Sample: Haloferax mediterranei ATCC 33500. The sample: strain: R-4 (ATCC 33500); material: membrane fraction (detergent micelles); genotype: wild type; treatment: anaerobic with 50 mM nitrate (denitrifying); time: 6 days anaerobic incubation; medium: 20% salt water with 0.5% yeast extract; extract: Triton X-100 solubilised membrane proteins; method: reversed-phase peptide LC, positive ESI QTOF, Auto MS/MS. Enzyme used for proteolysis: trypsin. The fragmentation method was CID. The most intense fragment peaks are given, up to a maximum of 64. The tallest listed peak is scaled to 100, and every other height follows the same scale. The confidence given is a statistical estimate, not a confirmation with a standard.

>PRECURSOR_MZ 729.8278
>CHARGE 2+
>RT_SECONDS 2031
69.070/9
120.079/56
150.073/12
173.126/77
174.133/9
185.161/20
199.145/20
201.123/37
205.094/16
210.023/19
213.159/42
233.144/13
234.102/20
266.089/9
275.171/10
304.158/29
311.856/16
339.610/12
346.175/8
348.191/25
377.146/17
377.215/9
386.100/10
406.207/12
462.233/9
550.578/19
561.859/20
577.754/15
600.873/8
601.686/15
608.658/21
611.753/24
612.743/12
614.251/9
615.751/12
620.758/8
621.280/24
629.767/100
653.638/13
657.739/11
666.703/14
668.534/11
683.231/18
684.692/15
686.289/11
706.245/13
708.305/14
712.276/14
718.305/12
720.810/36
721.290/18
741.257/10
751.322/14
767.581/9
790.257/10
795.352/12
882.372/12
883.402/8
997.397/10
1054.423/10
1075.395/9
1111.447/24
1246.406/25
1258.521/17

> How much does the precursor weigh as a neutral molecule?
Evaluating 2 × (m/z − 1.00728) gives 1457.641 Da.

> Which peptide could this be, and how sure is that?
#1 SIFGGDSSSTSEER	highly likely, 90%

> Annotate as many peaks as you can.
y(2) at 304.158, y(5) at 621.280, y(6) at 708.305, y(7) at 795.352, y(8) at 882.372, y(9) at 997.397, y(10) at 1054.423, y(11) at 1111.447, y(12) at 1258.521, y(12)^2 at 629.767, b(2) at 201.123, b(3) at 348.191, b(5) at 462.233, b(8) at 751.322, y(12)-18^2 at 620.758, a(2) at 173.126, prec-18^2 at 720.810, int(FG) at 205.094, int(FGGD) at 377.146, imm(F) at 120.079